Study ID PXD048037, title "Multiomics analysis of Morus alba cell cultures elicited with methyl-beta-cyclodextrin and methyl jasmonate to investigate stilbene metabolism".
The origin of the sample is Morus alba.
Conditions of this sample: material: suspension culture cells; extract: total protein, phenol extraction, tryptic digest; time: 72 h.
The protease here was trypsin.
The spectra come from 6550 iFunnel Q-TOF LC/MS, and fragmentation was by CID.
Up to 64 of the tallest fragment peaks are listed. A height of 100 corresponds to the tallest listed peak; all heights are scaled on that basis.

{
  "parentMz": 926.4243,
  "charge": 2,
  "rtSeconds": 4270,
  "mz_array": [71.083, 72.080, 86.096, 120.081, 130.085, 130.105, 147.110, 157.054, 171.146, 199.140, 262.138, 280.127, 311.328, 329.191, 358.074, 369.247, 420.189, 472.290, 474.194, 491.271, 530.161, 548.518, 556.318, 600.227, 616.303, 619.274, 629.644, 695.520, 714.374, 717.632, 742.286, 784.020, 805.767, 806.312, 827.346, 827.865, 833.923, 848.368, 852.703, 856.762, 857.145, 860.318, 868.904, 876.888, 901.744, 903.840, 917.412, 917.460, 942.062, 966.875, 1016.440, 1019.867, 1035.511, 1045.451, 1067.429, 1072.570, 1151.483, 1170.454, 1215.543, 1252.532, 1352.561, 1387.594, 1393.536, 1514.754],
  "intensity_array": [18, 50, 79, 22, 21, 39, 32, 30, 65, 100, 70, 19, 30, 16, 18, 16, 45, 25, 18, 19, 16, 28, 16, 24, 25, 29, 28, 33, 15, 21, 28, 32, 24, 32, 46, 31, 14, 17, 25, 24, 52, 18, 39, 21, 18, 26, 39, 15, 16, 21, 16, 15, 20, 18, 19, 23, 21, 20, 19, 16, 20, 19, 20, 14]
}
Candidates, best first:
* VVIGMDVAASEFYGEDK, carrying a sodium ion in place of a proton (+21.982 Da) at an undetermined site (0.90)
Protein match: phosphopyruvate hydratase (L484_003561, W9RDF9)
Measured neutral mass: 1850.834 Da
Peak labels: 72.080 = imm. V, 86.096 = imm. L/I, 120.081 = imm. F, 130.085 = y1-17, 147.110 = y1, 171.146 = a2, 199.140 = b2, 262.138 = y2, 369.247 = b4, 619.274 = b6-18, 742.286 = y13^2, 827.346 = y15^2, 876.888 = y16^2, 917.412 = prec-18^2, 1045.451 = y9, 1215.543 = y11, 1352.561 = y12